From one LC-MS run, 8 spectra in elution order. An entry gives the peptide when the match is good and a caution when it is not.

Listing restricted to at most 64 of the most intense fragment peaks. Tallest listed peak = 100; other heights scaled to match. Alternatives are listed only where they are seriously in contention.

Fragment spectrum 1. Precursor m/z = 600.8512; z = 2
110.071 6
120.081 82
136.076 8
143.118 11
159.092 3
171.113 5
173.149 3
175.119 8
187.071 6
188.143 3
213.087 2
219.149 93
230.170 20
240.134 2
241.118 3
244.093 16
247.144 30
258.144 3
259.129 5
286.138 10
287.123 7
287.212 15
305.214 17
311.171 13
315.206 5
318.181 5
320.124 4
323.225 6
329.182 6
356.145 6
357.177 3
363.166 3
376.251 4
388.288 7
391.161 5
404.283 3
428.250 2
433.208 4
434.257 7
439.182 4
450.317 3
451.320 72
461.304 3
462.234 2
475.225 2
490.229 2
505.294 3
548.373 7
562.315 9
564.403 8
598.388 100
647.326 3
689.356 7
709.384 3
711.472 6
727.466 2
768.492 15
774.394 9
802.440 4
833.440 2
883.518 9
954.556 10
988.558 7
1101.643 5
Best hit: FVADGIFK(tmtpro), 99%
Modifications: a TMTpro tag on K8 | Molecular formula: C52[13C]7H90N10[15N]2O14 | Matched intensity: 67% | Bonds covered: 6 of 7 | Source protein: Small ribosomal subunit protein uS3 (Rps3, P62908) | Observed mass: 1199.688 Da | Order not fixed by the main ion series: F1-V2
Fragment matches:
110.071 6 <none>
120.081 82 <F immonium>
136.076 8 <none>
143.118 11 <internal VA-CO>
159.092 3 <none>
171.113 5 <internal VA>
173.149 3 <none>
175.119 8 <none>
187.071 6 <internal AD>
188.143 3 <none>
213.087 2 <none>
219.149 93 <a2>
230.170 20 <none>
240.134 2 <none>
241.118 3 <none>
244.093 16 <internal ADG>
247.144 30 <b2>
258.144 3 <none>
259.129 5 <none>
286.138 10 <internal VAD>
287.123 7 <none>
287.212 15 <none>
305.214 17 <tag ion>
311.171 13 <none>
315.206 5 <none>
318.181 5 <b3>
320.124 4 <none>
323.225 6 <none>
329.182 6 <none>
356.145 6 <none>
357.177 3 <internal ADGI>
363.166 3 <none>
376.251 4 <none>
388.288 7 <none>
391.161 5 <none>
404.283 3 <none>
428.250 2 <none>
433.208 4 <b4>
434.257 7 <none>
439.182 4 <none>
450.317 3 <none>
451.320 72 <y1>
461.304 3 <none>
462.234 2 <a5>
475.225 2 <none>
490.229 2 <b5>
505.294 3 <none>
548.373 7 <none>
562.315 9 <none>
564.403 8 <none>
598.388 100 <y2>
647.326 3 <none>
689.356 7 <none>
709.384 3 <none>
711.472 6 <y3>
727.466 2 <none>
768.492 15 <y4>
774.394 9 <none>
802.440 4 <none>
833.440 2 <none>
883.518 9 <y5>
954.556 10 <y6>
988.558 7 <none>
1101.643 5 <none>

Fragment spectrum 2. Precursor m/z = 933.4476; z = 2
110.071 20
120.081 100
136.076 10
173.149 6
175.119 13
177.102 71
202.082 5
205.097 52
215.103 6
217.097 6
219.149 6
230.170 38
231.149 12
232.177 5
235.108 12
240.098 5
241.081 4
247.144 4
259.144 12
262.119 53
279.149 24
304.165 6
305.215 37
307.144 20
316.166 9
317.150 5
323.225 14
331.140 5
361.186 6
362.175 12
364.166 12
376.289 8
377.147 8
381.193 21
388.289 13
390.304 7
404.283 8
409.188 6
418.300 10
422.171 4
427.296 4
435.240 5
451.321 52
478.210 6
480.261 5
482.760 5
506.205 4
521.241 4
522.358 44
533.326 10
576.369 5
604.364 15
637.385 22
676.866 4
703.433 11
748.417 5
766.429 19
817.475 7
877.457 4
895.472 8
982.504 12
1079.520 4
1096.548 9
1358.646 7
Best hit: GFGFVDFNSEEDAK(tmtpro), 99%
Modifications: a TMTpro tag on K14 | Molecular formula: C78[13C]7H121N17[15N]2O28 | Matched intensity: 60% | Bonds covered: 11 of 13 | Source protein: Nucleolin (Ncl, P09405) | Observed mass: 1864.881 Da | Order not fixed by the main ion series: G1-F2, D6-F7
Fragment matches:
110.071 20 <none>
120.081 100 <F immonium>
136.076 10 <none>
173.149 6 <none>
175.119 13 <none>
177.102 71 <a2>
202.082 5 <internal NS>
205.097 52 <b2>
215.103 6 <internal VD>
217.097 6 <none>
219.149 6 <internal FV-CO>
230.170 38 <none>
231.149 12 <none>
232.177 5 <none>
235.108 12 <none>
240.098 5 <none>
241.081 4 <none>
247.144 4 <internal FV>
259.144 12 <none>
262.119 53 <b3>
279.149 24 <none>
304.165 6 <internal GFV>
305.215 37 <tag ion>
307.144 20 <none>
316.166 9 <none>
317.150 5 <none>
323.225 14 <none>
331.140 5 <none>
361.186 6 <none>
362.175 12 <none>
364.166 12 <none>
376.289 8 <none>
377.147 8 <internal DFN>
381.193 21 <a4>
388.289 13 <none>
390.304 7 <none>
404.283 8 <none>
409.188 6 <b4>
418.300 10 <none>
422.171 4 <none>
427.296 4 <none>
435.240 5 <none>
451.321 52 <y1>
478.210 6 <none>
480.261 5 <none>
482.760 5 <none>
506.205 4 <none>
521.241 4 <none>
522.358 44 <y2>
533.326 10 <none>
576.369 5 <none>
604.364 15 <none>
637.385 22 <y3>
676.866 4 <none>
703.433 11 <none>
748.417 5 <y4-H2O>
766.429 19 <y4>
817.475 7 <none>
877.457 4 <y5-H2O>
895.472 8 <y5>
982.504 12 <y6>
1079.520 4 <y7-NH3>
1096.548 9 <y7>
1358.646 7 <y9>

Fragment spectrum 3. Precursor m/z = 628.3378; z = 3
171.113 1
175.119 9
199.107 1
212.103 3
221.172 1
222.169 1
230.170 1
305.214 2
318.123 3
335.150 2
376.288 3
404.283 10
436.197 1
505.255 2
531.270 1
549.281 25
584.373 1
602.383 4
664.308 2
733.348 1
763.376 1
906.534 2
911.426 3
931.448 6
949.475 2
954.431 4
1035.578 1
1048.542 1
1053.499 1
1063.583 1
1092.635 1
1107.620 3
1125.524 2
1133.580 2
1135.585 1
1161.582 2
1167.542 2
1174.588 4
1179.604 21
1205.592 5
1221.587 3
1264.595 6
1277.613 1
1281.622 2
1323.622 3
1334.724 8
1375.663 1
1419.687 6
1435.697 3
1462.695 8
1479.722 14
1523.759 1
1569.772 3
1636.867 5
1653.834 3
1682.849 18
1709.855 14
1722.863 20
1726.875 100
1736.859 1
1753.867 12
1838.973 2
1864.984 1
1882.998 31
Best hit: no reliable match
Observed mass: 1881.992 Da

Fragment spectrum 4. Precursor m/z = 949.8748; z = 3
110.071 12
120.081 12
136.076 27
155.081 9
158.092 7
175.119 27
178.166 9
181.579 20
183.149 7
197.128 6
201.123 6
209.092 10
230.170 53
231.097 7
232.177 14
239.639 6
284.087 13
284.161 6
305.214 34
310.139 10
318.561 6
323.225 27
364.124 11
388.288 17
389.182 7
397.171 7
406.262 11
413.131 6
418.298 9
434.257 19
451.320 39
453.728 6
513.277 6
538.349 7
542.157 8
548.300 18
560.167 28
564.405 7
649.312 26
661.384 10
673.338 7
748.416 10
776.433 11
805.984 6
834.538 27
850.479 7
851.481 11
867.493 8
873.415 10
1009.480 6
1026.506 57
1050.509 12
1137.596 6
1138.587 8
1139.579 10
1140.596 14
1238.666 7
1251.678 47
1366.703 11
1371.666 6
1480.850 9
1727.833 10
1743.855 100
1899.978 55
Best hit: (tmtpro)-ENLSYDLVPMK(tmtpro)N(deam)GGVGIK(tmtpro), 90%
Modifications: a TMTpro tag on the N-terminus, a TMTpro tag on K11, deamidation on N12 and a TMTpro tag on K18 | Molecular formula: C109[13C]21H214N24[15N]6O37S | Matched intensity: 28% | Bonds covered: 9 of 17 | Source protein: Heat shock protein 105 kDa (Hsph1, Q61699) | Observed mass: 2846.603 Da | Order not fixed by the main ion series: Y5-D6, L7-V8, P9-N12, G13-G16
Fragment matches:
110.071 12 <none>
120.081 12 <none>
136.076 27 <Y immonium>
155.081 9 <none>
158.092 7 <none>
175.119 27 <none>
178.166 9 <none>
181.579 20 <none>
183.149 7 <none>
197.128 6 <none>
201.123 6 <none>
209.092 10 <none>
230.170 53 <none>
231.097 7 <none>
232.177 14 <none>
239.639 6 <none>
284.087 13 <none>
284.161 6 <none>
305.214 34 <tag ion>
310.139 10 <none>
318.561 6 <none>
323.225 27 <none>
364.124 11 <none>
388.288 17 <none>
389.182 7 <none>
397.171 7 <none>
406.262 11 <a1>
413.131 6 <none>
418.298 9 <none>
434.257 19 <b1>
451.320 39 <y1>
453.728 6 <none>
513.277 6 <none>
538.349 7 <none>
542.157 8 <none>
548.300 18 <b2>
560.167 28 <none>
564.405 7 <y2>
649.312 26 <none>
661.384 10 <b3>
673.338 7 <none>
748.416 10 <b4>
776.433 11 <internal PMK(tmtpro)N(deam)>
805.984 6 <none>
834.538 27 <y6>
850.479 7 <none>
851.481 11 <none>
867.493 8 <none>
873.415 10 <none>
1009.480 6 <b6-NH3>
1026.506 57 <b6>
1050.509 12 <none>
1137.596 6 <none>
1138.587 8 <none>
1139.579 10 <none>
1140.596 14 <none>
1238.666 7 <b8>
1251.678 47 <none>
1366.703 11 <none>
1371.666 6 <none>
1480.850 9 <none>
1727.833 10 <none>
1743.855 100 <none>
1899.978 55 <none>

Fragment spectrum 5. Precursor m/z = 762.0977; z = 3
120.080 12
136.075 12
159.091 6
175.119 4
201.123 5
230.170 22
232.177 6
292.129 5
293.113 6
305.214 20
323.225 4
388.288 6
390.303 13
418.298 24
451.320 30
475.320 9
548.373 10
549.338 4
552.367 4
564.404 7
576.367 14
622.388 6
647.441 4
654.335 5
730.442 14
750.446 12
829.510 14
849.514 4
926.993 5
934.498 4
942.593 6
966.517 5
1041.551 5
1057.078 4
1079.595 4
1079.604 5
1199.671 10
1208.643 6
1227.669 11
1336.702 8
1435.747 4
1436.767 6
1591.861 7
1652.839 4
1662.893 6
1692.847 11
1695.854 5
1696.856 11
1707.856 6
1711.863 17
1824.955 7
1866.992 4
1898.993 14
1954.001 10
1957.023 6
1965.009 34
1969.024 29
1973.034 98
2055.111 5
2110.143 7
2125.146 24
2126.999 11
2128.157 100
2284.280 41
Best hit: (tmtpro)-LGFAGVVQEISFGTTK(tmtpro) and a sodium ion in place of a proton (+21.982 Da), position not fixed by the fragments, 90%
Source protein: T-complex protein 1 subunit epsilon (Cct5, P80316) | Observed mass: 2283.271 Da
Fragment matches:
120.080 12 <F immonium>
136.075 12 <none>
159.091 6 <none>
175.119 4 <none>
201.123 5 <none>
230.170 22 <none>
232.177 6 <none>
292.129 5 <none>
293.113 6 <none>
305.214 20 <tag ion>
323.225 4 <none>
388.288 6 <none>
390.303 13 <a1>
418.298 24 <b1>
451.320 30 <y1>
475.320 9 <b2>
548.373 10 <none>
549.338 4 <none>
552.367 4 <y2>
564.404 7 <none>
576.367 14 <none>
622.388 6 <b3>
647.441 4 <none>
654.335 5 <none>
730.442 14 <none>
750.446 12 <b5>
829.510 14 <none>
849.514 4 <b6>
926.993 5 <none>
934.498 4 <none>
942.593 6 <none>
966.517 5 <none>
1041.551 5 <none>
1057.078 4 <none>
1079.595 4 <none>
1079.604 5 <none>
1199.671 10 <a9>
1208.643 6 <y8>
1227.669 11 <b9>
1336.702 8 <y9>
1435.747 4 <none>
1436.767 6 <none>
1591.861 7 <y12>
1652.839 4 <none>
1662.893 6 <y13>
1692.847 11 <none>
1695.854 5 <none>
1696.856 11 <none>
1707.856 6 <none>
1711.863 17 <none>
1824.955 7 <none>
1866.992 4 <y15>
1898.993 14 <none>
1954.001 10 <none>
1957.023 6 <none>
1965.009 34 <none>
1969.024 29 <none>
1973.034 98 <none>
2055.111 5 <none>
2110.143 7 <none>
2125.146 24 <none>
2126.999 11 <none>
2128.157 100 <none>
2284.280 41 <prec>

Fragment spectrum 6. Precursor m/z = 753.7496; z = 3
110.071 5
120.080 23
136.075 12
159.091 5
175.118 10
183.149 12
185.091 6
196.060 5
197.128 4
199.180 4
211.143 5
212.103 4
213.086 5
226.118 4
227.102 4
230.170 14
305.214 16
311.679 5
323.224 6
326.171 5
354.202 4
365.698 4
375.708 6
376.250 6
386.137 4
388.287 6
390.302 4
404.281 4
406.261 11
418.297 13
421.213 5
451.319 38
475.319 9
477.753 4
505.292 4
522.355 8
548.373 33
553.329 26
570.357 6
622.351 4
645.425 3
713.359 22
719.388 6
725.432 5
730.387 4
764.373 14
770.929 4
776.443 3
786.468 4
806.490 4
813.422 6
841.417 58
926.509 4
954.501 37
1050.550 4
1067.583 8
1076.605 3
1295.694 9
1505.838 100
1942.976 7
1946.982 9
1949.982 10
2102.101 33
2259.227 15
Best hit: (tmtpro)-AEVDVADELLENLAK(tmtpro) plus a sodium ion in place of a proton (+21.982 Da), site not determined, 30%
Observed mass: 2258.227 Da
Fragment matches:
110.071 5 <none>
120.080 23 <none>
136.075 12 <none>
159.091 5 <none>
175.118 10 <none>
183.149 12 <none>
185.091 6 <none>
196.060 5 <none>
197.128 4 <none>
199.180 4 <none>
211.143 5 <none>
212.103 4 <none>
213.086 5 <none>
226.118 4 <none>
227.102 4 <none>
230.170 14 <none>
305.214 16 <tag ion>
311.679 5 <none>
323.224 6 <none>
326.171 5 <none>
354.202 4 <none>
365.698 4 <none>
375.708 6 <none>
376.250 6 <b1>
386.137 4 <none>
388.287 6 <none>
390.302 4 <none>
404.281 4 <none>
406.261 11 <none>
418.297 13 <none>
421.213 5 <none>
451.319 38 <y1>
475.319 9 <none>
477.753 4 <none>
505.292 4 <b2>
522.355 8 <y2>
548.373 33 <none>
553.329 26 <none>
570.357 6 <none>
622.351 4 <none>
645.425 3 <none>
713.359 22 <none>
719.388 6 <b4>
725.432 5 <none>
730.387 4 <none>
764.373 14 <none>
770.929 4 <y11(2+)>
776.443 3 <none>
786.468 4 <none>
806.490 4 <none>
813.422 6 <none>
841.417 58 <none>
926.509 4 <none>
954.501 37 <none>
1050.550 4 <none>
1067.583 8 <none>
1076.605 3 <none>
1295.694 9 <none>
1505.838 100 <none>
1942.976 7 <none>
1946.982 9 <none>
1949.982 10 <none>
2102.101 33 <none>
2259.227 15 <prec>

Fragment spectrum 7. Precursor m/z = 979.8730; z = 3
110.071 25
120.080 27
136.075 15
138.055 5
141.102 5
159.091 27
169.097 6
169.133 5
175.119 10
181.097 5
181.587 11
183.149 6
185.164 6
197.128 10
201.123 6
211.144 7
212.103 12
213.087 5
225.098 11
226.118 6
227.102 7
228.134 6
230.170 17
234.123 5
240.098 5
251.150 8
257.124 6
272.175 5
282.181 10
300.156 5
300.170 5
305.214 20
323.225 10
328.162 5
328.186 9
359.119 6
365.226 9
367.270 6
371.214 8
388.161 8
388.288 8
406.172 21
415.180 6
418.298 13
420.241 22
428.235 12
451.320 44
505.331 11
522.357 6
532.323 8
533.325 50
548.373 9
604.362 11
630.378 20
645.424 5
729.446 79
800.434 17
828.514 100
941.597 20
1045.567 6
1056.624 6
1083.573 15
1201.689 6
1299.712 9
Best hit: (tmtpro)-DIPVVIDADGLWLVAQQPALIHSY, 90%
Modifications: a TMTpro tag on the N-terminus | Molecular formula: C131[13C]7H214N30[15N]2O38 | Matched intensity: 66% | Bonds covered: 10 of 23 | Source protein: ATP-dependent (S)-NAD(P)H-hydrate dehydratase (Naxd, Q9CZ42) | Observed mass: 2936.597 Da | Order not fixed by the main ion series: A8-G10, L11-Q17, P18-I21, H22-Y24
Fragment matches:
110.071 25 <H immonium>
120.080 27 <none>
136.075 15 <Y immonium>
138.055 5 <none>
141.102 5 <internal PA-CO>
159.091 27 <W immonium>
169.097 6 <internal PA>
169.133 5 <internal PV-CO>
175.119 10 <none>
181.097 5 <none>
181.587 11 <none>
183.149 6 <internal IP-CO>
185.164 6 <none>
197.128 10 <internal PV>
201.123 6 <none>
211.144 7 <internal IP>
212.103 12 <none>
213.087 5 <none>
225.098 11 <internal HS>
226.118 6 <internal QP>
227.102 7 <none>
228.134 6 <none>
230.170 17 <none>
234.123 5 <none>
240.098 5 <none>
251.150 8 <internal IH>
257.124 6 <internal QQ>
272.175 5 <internal LW-CO>
282.181 10 <internal PAL>
300.156 5 <internal IDA>
300.170 5 <internal LW>
305.214 20 <tag ion>
323.225 10 <none>
328.162 5 <internal AQQ>
328.186 9 <internal VID>
359.119 6 <internal DADG>
365.226 9 <none>
367.270 6 <none>
371.214 8 <none>
388.161 8 <y3-H2O>
388.288 8 <none>
406.172 21 <y3>
415.180 6 <internal IDAD>
418.298 13 <none>
420.241 22 <b1>
428.235 12 <none>
451.320 44 <none>
505.331 11 <a2>
522.357 6 <none>
532.323 8 <internal PALIH>
533.325 50 <b2>
548.373 9 <none>
604.362 11 <none>
630.378 20 <b3>
645.424 5 <none>
729.446 79 <b4>
800.434 17 <y7>
828.514 100 <b5>
941.597 20 <b6>
1045.567 6 <none>
1056.624 6 <b7>
1083.573 15 <none>
1201.689 6 <none>
1299.712 9 <b10>

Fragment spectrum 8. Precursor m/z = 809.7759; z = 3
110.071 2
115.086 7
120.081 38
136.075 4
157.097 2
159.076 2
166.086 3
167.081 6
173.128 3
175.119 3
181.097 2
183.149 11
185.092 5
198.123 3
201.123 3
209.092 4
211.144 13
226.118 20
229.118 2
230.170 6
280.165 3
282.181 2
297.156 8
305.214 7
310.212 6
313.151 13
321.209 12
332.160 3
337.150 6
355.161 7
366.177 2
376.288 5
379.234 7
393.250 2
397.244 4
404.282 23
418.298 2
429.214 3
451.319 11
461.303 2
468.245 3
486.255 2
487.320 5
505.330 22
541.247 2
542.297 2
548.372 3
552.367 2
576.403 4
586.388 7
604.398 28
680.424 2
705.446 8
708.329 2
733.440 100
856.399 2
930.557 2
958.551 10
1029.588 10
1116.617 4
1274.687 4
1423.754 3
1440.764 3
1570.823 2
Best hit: (tmtpro)-VTVEPQASGTPSFPLVSLFF, 99%
Modifications: a TMTpro tag on the N-terminus | Molecular formula: C109[13C]7H176N22[15N]2O32 | Matched intensity: 81% | Bonds covered: 10 of 19 | Source protein: Mannosyl-oligosaccharide glucosidase (Mogs, Q80UM7) | Observed mass: 2426.306 Da | Order not fixed by the main ion series: P5-Q6, G9-T10, P11-L18
Fragment matches:
110.071 2 <none>
115.086 7 <none>
120.081 38 <F immonium>
136.075 4 <none>
157.097 2 <internal PS-CO>
159.076 2 <internal AS>
166.086 3 <y1>
167.081 6 <internal PS-H2O>
173.128 3 <internal TV-CO>
175.119 3 <none>
181.097 2 <none>
183.149 11 <internal PL-CO>
185.092 5 <internal PS>
198.123 3 <internal PQ-CO>
201.123 3 <internal TV>
209.092 4 <none>
211.144 13 <internal PL>
226.118 20 <internal PQ>
229.118 2 <internal VE>
230.170 6 <none>
280.165 3 <none>
282.181 2 <none>
297.156 8 <internal PQA>
305.214 7 <tag ion>
310.212 6 <internal PLV>
313.151 13 <y2>
321.209 12 <none>
332.160 3 <internal PSF>
337.150 6 <internal EPQ-H2O>
355.161 7 <internal EPQ>
366.177 2 <none>
376.288 5 <a1>
379.234 7 <none>
393.250 2 <none>
397.244 4 <internal PLVS>
404.282 23 <b1>
418.298 2 <none>
429.214 3 <internal PSFP>
451.319 11 <none>
461.303 2 <none>
468.245 3 <none>
486.255 2 <none>
487.320 5 <b2-H2O>
505.330 22 <b2>
541.247 2 <none>
542.297 2 <internal PSFPL>
548.372 3 <none>
552.367 2 <none>
576.403 4 <a3>
586.388 7 <b3-H2O>
604.398 28 <b3>
680.424 2 <none>
705.446 8 <a4>
708.329 2 <none>
733.440 100 <b4>
856.399 2 <none>
930.557 2 <a6>
958.551 10 <b6>
1029.588 10 <b7>
1116.617 4 <b8>
1274.687 4 <b10>
1423.754 3 <none>
1440.764 3 <b12-H2O>
1570.823 2 <none>

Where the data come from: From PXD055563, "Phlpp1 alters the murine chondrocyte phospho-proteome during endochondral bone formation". The sample was sourced from Mus musculus. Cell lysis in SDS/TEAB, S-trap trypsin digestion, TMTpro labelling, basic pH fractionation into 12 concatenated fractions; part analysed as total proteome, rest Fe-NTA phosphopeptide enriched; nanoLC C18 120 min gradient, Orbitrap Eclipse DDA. Recorded for this sample: material: chondrocytes; extract: total protein (unenriched); fraction: 08. Proteins were subjected to digestion with trypsin.